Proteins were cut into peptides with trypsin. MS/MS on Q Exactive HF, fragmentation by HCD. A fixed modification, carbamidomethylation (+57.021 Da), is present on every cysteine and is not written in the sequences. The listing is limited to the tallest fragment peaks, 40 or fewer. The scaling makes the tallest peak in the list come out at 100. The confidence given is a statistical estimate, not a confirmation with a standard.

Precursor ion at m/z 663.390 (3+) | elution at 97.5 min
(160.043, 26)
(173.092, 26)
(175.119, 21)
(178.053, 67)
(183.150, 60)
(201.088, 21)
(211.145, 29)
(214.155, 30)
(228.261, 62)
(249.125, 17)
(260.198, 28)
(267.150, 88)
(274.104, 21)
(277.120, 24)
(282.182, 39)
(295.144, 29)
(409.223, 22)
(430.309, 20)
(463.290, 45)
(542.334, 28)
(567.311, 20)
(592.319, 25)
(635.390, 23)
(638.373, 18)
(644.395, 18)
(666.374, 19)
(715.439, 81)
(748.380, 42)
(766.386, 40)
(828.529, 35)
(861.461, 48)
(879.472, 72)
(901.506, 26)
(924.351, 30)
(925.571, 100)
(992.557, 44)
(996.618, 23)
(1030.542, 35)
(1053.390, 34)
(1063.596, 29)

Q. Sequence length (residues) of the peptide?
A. Length: 19 residues.

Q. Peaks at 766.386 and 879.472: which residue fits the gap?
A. The gap comes to 113.086. The residue that fits is leucine or isoleucine (L/I), residue mass 113.084.

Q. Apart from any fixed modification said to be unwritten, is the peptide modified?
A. No, none to report.

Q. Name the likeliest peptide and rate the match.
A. VVHQQSSLLAPLAVDAVLK - confident

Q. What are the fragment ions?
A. int(PL-CO) (183.150) | int(PL) (211.145) | y2 (260.198) | int(LAP) (282.182) | y4 (430.309) | y9²⁺ (463.290) | b5 (592.319) | y6 (644.395) | y7 (715.439) | b7-H2O (748.380) | b7 (766.386) | y8 (828.529) | b8-H2O (861.461) | b8 (879.472) | y9 (925.571) | b9 (992.557) | y10 (996.618) | b10 (1063.596)

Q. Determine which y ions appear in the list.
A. y2, y4, y6, y7, y8, y9 and y10.

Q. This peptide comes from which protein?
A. T-complex protein 1 subunit delta (LOC112457478, A0A6J1Q620, Temnothorax curvispinosus), residues 177 to 195; the same sequence is also encoded elsewhere (other genes: 1).

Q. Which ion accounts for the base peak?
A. Peak at m/z 925.571, assigned y9: the last 9 residues (PLAVDAVLK), charge 1+.

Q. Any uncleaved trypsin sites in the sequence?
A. No site was missed.